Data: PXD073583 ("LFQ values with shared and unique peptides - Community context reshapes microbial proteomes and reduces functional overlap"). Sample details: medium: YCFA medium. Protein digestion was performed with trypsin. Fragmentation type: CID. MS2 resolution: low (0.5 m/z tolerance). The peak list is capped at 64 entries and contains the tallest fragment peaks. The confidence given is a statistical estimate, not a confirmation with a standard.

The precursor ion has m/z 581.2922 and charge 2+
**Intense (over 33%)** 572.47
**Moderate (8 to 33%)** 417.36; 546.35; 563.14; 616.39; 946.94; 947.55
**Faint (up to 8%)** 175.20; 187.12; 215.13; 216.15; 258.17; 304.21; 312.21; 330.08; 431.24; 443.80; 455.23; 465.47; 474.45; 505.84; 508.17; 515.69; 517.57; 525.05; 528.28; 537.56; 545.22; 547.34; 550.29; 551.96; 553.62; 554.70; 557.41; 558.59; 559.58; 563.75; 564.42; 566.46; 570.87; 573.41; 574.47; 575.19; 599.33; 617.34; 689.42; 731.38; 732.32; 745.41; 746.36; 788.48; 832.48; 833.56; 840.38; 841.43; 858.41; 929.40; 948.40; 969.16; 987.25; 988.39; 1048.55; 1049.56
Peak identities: 175.20 (y1), 304.21 (y2), 417.36 (y3), 545.22 (y4), 616.39 (y5), 731.38 (y6), 832.48 (y7), 947.55 (y8), 474.45 (y8^2+), 215.13 (b2), 330.08 (b3), 431.24 (b4), 546.35 (b5), 617.34 (b6), 745.41 (b7), 858.41 (b8), 187.12 (a2), 572.47 (p-18^2+), 547.34 (b5 isotope), 732.32 (y6 isotope), 833.56 (y7 isotope), 948.40 (y8 isotope)
Suggested sequence: LTDTDAQLER
Match probability: 99%
Next best: none in contention
Modified residues: none
Chemical formula: C47H80N14O20
Calculated mass: 1160.5673 Da
Precursor mass error: +2.2 ppm
Intensity explained: 69%
Backbone bonds with an ion: 8 of 9
Protein: Arabinogalactan oligomer / maltooligosaccharide transport system substrate-binding protein (SAMN02745229_03142, A0A1M6BE07)
Position in protein: 357-366
Cleavage: one end was not made by the enzyme
Residues the ladder does not order: L1-T2